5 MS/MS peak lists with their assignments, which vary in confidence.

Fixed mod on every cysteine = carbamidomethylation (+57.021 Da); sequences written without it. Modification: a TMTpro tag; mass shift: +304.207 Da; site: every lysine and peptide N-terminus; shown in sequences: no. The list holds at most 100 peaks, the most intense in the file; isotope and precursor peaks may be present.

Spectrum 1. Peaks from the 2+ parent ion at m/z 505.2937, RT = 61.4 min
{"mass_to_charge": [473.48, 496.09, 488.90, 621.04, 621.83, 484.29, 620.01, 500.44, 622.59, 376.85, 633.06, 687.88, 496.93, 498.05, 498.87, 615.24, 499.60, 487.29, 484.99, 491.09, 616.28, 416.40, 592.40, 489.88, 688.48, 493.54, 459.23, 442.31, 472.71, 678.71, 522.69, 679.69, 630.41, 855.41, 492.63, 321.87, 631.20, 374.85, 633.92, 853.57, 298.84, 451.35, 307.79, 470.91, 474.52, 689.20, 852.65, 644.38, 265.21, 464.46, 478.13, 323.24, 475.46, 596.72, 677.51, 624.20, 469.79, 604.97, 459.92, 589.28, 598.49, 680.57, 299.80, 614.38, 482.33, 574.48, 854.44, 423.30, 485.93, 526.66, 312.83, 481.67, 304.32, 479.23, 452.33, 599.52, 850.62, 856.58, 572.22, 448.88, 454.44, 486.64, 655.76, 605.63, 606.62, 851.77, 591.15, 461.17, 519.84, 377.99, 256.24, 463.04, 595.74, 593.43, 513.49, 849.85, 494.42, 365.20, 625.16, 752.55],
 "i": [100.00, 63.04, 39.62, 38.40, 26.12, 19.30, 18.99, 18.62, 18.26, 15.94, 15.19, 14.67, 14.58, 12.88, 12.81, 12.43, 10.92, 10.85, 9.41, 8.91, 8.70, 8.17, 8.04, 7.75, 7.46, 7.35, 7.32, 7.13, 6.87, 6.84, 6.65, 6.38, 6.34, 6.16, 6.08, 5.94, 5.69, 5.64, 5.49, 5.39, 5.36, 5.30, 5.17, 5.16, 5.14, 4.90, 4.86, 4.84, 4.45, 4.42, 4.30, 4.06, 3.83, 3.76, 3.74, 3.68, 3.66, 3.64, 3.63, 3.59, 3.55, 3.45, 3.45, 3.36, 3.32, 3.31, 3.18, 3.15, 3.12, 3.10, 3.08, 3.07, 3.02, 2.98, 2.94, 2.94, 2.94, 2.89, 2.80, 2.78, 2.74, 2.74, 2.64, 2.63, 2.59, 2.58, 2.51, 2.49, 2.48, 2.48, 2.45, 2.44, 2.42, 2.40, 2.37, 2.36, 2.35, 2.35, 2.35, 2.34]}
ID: no peptide assigned

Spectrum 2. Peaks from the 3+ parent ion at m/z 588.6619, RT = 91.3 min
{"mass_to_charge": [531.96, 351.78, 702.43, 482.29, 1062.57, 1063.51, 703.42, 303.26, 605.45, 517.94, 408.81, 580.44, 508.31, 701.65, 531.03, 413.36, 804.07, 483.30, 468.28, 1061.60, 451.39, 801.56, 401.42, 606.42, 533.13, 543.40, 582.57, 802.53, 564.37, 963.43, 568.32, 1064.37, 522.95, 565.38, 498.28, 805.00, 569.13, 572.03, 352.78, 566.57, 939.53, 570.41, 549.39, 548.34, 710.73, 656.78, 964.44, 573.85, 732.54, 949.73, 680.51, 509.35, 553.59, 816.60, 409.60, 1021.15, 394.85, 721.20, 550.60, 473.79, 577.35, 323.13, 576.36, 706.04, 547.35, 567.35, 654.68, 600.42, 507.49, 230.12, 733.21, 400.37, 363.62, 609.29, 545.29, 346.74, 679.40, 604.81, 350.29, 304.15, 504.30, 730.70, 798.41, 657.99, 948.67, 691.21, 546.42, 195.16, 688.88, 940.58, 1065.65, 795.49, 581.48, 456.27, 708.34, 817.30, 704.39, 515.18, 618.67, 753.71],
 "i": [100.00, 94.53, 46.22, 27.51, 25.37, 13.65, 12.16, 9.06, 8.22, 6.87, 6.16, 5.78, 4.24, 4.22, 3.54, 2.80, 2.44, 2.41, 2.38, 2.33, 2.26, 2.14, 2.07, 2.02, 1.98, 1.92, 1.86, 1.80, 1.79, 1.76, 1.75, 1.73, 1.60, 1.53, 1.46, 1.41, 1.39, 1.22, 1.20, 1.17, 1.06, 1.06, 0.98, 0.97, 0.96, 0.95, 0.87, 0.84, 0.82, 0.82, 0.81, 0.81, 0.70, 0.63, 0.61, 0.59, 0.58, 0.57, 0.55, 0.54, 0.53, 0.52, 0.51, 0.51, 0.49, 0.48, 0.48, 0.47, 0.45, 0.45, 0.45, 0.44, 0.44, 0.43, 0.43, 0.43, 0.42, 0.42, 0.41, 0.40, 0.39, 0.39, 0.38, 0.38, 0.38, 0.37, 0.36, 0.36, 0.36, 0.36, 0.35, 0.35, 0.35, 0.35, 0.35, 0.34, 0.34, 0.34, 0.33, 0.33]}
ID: MEGGHFVPPGK
Confidence: 98%
Lower-ranked matches: n/a
Order not fixed by the main ion series: M1-H5
Fragment ions:
- 303.26: y3^2
- 351.78: y4^2
- 401.42: y5^2
- 408.81: b5^2
- 451.39: y1
- 482.29: b6^2
- 508.31: y2
- 509.35: y2 M+1
- 531.96: b7^2
- 580.44: b8^2
- 605.45: y3
- 606.42: y3 M+1
- 702.43: y4
- 703.42: y4 M+1
- 801.56: y5
- 1062.57: b7
- 1063.51: b7 M+1

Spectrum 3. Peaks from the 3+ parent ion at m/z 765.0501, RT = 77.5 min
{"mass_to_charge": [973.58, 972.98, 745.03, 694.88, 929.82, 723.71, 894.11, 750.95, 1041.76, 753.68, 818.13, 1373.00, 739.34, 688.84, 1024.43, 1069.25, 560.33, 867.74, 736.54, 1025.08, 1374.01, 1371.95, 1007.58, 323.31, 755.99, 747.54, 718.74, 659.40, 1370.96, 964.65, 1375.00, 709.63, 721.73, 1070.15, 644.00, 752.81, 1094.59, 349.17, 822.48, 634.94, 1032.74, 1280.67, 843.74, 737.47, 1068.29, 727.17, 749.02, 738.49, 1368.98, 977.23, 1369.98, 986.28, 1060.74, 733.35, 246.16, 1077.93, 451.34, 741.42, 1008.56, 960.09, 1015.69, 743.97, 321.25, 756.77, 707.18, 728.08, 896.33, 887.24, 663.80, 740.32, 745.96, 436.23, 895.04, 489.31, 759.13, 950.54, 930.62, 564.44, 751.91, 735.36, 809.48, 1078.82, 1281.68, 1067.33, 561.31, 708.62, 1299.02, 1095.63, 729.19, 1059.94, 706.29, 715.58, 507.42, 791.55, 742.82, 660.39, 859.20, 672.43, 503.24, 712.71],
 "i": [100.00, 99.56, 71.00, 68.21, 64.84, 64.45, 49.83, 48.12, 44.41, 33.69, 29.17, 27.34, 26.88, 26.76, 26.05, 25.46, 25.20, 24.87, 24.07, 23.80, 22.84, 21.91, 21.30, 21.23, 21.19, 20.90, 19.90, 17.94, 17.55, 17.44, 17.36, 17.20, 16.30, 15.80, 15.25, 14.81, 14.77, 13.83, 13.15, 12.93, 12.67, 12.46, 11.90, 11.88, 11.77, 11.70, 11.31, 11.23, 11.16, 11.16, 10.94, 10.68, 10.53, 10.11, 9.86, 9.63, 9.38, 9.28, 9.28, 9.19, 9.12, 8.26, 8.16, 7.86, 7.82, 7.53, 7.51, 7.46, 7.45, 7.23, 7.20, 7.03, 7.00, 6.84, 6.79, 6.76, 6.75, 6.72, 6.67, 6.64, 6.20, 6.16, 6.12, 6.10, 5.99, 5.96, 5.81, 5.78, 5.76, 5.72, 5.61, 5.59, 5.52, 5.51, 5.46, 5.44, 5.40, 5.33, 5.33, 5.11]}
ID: unknown

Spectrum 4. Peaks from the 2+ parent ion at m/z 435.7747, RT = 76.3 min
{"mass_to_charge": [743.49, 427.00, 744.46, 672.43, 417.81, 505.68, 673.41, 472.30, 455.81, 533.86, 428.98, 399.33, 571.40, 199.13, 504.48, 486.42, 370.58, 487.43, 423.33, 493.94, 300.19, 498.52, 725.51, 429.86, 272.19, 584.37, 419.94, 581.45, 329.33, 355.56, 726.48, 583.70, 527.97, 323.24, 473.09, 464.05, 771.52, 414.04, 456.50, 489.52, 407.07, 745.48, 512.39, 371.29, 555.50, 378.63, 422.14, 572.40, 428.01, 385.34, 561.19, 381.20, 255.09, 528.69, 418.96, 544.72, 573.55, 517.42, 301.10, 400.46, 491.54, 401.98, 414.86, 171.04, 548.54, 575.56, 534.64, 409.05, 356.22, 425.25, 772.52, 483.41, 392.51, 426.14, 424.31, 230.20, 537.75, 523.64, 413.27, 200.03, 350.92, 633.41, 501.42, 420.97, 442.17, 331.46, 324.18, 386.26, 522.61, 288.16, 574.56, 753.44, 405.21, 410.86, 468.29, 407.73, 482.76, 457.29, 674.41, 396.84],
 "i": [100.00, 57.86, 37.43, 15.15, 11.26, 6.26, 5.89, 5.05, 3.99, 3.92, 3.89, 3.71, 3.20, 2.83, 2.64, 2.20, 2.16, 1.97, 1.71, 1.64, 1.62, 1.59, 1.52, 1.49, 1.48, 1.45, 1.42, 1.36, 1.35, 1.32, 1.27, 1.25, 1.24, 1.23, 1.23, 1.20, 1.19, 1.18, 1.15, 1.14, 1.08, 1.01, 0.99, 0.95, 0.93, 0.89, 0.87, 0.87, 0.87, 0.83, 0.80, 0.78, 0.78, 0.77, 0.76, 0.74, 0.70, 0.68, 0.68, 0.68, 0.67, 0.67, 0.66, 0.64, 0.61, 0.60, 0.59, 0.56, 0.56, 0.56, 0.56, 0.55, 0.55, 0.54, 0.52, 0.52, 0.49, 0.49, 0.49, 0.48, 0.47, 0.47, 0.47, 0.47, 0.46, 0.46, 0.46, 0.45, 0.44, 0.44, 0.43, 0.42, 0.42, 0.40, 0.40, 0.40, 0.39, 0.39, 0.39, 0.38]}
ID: not identified

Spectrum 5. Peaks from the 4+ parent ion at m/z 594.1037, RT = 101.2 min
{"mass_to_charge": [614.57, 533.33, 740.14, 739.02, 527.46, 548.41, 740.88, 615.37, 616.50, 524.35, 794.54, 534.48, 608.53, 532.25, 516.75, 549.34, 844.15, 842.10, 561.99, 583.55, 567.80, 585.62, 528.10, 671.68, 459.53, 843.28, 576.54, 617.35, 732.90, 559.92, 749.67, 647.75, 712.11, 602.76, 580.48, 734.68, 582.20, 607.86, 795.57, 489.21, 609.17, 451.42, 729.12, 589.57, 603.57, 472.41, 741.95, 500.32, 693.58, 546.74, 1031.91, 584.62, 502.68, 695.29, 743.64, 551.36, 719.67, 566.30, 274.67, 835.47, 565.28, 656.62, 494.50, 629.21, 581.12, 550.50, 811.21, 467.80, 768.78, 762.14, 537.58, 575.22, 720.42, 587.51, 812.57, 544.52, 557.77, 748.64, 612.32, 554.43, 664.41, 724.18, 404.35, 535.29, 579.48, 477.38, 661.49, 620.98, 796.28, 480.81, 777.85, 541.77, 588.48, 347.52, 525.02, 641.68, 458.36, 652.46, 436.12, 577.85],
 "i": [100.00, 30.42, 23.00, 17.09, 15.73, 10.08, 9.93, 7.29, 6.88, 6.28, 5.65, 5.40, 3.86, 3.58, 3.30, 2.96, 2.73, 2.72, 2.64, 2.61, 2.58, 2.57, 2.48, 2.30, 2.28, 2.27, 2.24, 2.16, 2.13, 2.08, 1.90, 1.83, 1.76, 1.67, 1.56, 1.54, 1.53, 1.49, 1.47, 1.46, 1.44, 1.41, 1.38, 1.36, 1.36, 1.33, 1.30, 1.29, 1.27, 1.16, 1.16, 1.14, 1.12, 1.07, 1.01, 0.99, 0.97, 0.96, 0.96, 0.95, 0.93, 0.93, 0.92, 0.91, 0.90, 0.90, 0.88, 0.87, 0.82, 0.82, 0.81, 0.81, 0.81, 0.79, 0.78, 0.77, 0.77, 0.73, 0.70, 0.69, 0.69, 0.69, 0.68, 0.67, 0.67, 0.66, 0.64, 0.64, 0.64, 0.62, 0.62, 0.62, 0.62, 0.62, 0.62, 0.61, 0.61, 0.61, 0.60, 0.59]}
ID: no confident match

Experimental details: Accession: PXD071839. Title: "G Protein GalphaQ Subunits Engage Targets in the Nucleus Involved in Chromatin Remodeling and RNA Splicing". Biological source: Homo sapiens. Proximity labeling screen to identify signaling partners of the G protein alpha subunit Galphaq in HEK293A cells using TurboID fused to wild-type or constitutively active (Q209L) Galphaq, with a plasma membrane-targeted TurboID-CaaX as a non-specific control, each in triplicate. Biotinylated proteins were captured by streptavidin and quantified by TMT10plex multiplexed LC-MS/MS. Sample details: strain: HEK293A; material: cells; extract: streptavidin pulldown of biotinylated proteins; multiplexed conditions: Galphaq(Q209L)-TurboID, Galphaq(wild type)-TurboID, TurboID-CaaX control. The enzyme used for digestion was trypsin. The mass spectrometer used was Orbitrap Fusion, with CID as the fragmentation method. Fragments were measured at unit resolution, so match them within 0.5 m/z.